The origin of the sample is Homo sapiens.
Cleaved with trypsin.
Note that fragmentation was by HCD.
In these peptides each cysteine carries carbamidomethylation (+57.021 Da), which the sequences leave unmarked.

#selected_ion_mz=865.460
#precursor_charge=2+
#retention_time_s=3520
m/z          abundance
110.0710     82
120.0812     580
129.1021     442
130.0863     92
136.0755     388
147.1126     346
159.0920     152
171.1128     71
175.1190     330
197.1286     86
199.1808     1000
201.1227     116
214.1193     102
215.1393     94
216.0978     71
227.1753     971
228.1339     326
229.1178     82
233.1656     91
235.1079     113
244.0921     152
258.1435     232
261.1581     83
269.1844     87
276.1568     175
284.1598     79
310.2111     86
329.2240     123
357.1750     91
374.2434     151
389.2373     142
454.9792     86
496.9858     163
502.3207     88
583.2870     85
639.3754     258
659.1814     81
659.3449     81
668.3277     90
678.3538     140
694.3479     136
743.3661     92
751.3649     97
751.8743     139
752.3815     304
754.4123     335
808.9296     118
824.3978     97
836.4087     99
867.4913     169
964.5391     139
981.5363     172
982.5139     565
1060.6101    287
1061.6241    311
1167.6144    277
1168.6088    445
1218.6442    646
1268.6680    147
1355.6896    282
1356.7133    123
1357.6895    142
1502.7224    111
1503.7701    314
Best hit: ILFSTWNLDHIIEK at M+1, 75%; or ILFSTWN[Deamidated]LDHIIEK, 10%
A deamidated peptide is hard to tell from a heavier isotope of the unmodified one.
From protein: DNA fragmentation factor subunit beta (DFFB, O76075)
Residues: 251-264
Interpreted peaks, assuming the first: 110.0710 is imm(H), 120.0812 is imm(F), 129.1021 is y1-H2O, 130.0863 is y1-NH3, 147.1126 is y1, 159.0920 is imm(W), 199.1808 is a2, 201.1227 is internal LD-CO, 227.1753 is b2, 228.1339 is internal NL, 229.1178 is internal LD, 233.1656 is internal LF-CO, 235.1079 is internal FS, 258.1435 is y2-H2O, 261.1581 is internal LF, 276.1568 is y2, 374.2434 is b3, 389.2373 is y3, 502.3207 is y4, 639.3754 is y5, 678.3538 is y11^2, 743.3661 is y12-NH3^2, 751.8743 is y12^2, 752.3815 is y12^2 13C, 754.4123 is y6, 867.4913 is y7, 981.5363 is y8, 1167.6144 is y9, 1168.6088 is y9 13C, 1268.6680 is y10, 1355.6896 is y11